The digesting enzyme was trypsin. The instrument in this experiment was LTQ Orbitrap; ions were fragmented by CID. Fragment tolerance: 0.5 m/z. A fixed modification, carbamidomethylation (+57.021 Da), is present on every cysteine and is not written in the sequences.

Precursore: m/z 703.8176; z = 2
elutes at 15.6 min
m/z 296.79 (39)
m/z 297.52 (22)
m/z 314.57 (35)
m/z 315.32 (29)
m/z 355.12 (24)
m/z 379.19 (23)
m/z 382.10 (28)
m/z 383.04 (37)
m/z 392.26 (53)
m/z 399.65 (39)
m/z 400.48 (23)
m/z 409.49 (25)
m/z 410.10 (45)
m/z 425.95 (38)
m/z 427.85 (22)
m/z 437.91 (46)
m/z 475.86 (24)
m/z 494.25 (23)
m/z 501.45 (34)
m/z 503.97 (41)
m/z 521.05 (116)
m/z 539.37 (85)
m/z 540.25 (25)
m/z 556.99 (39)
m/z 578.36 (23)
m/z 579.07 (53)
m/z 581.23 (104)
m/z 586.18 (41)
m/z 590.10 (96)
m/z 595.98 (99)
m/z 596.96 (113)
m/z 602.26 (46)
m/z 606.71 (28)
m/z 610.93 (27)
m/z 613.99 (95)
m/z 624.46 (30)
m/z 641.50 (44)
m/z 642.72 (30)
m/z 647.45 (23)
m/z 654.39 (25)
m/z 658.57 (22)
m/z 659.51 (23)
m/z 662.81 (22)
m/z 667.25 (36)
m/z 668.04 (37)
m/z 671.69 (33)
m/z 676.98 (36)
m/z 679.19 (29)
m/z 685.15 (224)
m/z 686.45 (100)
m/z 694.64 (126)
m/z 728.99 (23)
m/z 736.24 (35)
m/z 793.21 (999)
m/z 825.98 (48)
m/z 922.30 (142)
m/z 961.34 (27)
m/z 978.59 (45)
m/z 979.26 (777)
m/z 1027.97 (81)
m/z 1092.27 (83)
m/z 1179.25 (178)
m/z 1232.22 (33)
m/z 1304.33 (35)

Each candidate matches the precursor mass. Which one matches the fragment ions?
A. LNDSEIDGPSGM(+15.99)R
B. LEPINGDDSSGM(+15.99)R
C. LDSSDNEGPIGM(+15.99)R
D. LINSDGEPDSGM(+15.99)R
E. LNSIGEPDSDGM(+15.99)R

Option E, LNSIGEPDSDGM(+15.99)R. Matched ions (b and y): 6 for A, 7 for B, 5 for C, 9 for D and 16 for E.

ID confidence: confident
Ion assignments: y3 379.19 | y7 793.21 | y8 922.30 | y9 979.26 | y10 1092.27 | y11 1179.25 | y11²⁺ 590.10 | b6 613.99 | b12 1232.22 | y9-H2O 961.34 | b4-H2O 410.10 | b6-H2O 595.98 | b6-NH3 596.96 | a6 586.18 | y5 or y11-H2O²⁺ 581.23 | precursor-H2O²⁺ 694.64